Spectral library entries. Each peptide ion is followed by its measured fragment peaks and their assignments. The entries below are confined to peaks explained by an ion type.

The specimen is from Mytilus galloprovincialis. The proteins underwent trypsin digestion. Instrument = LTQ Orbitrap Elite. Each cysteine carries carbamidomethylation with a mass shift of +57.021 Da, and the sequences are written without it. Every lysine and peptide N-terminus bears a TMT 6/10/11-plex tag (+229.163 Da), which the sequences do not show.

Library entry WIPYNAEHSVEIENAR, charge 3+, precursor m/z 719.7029
110.071 75 Imm-H
158.093 6 y1-17
175.119 11 y1
230.170 27 whole tag
343.173 7 y3-17
360.200 6 y3
375.167 14 internal-PYN
388.254 8 a1
416.249 34 b1
501.339 10 a2
529.333 100 b2
602.326 12 y5
731.368 22 y6
789.451 24 b4
830.434 26 y7
875.499 6 a5
903.494 16 b5
917.467 88 y8
974.532 9 b6
1054.531 28 y9
1075.574 8 a7
1103.566 17 b7
1183.565 9 y10
1368.647 7 y12
Certainty: 0.99

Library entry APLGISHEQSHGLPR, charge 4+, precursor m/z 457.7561
110.071 69 Imm-H
175.118 12 y1
197.102 14 internal-SH-28
225.097 32 internal-SH
230.169 18 whole tag
239.113 8 internal-HE-28
255.144 17 y2-17
267.108 8 internal-HE
272.171 13 y2
273.212 16 a1
301.207 100 b1
354.140 6 internal-SHE
398.260 11 b2
442.276 42 y4
483.347 12 a3
511.341 15 b3
568.365 74 b4
579.332 17 y5
666.367 23 y6
681.449 10 b5
768.478 7 b6
794.424 45 y7
923.468 65 y8
Certainty: 0.99